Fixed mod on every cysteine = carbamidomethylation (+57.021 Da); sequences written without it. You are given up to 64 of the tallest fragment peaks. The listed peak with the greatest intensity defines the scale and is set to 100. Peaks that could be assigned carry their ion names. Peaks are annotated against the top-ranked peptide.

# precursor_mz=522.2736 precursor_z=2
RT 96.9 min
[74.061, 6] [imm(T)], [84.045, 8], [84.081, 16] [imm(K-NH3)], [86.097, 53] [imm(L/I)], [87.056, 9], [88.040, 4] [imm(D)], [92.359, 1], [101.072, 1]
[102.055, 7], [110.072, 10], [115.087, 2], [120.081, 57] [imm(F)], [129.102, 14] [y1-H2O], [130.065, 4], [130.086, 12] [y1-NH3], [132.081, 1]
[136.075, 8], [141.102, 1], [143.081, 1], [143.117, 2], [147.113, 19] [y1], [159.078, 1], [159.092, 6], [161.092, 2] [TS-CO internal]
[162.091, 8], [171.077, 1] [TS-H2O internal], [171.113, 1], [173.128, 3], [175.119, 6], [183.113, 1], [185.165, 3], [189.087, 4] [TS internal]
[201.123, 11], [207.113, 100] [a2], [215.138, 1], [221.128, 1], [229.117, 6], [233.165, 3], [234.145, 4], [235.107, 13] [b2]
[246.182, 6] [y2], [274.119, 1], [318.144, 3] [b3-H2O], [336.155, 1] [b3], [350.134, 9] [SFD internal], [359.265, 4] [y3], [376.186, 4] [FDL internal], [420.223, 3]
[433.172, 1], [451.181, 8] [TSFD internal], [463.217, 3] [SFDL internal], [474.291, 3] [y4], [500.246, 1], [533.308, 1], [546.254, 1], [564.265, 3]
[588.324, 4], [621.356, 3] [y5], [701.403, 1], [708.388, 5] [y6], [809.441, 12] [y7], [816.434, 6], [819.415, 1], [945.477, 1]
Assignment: SFTSFDLVK
ID confidence: 0.99
PTMs: none | Molecular formula: C49H74N10O15 | Theoretical neutral mass: 1042.5335 Da | Precursor error: -0.8 ppm | Cleavages seen: 7 of 8 | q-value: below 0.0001 | Precursor neutral mass: 1042.533 Da
Likely interfering peptide: VEDIWNLR, charge 2, m/z 522.78; its peaks: y1 at 175.119, b2 at 229.117, y4 at 588.324, y5 at 701.403, y6 at 816.434, y7 at 945.477

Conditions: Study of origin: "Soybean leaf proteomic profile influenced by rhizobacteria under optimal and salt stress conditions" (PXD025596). Organism(s): Glycine max. Sample details: material: leaf; setting: growth chamber, vermiculite; time: 28 days after planting. Proteins were proteolysed with trypsin. The mass spectrometer was Q Exactive HF.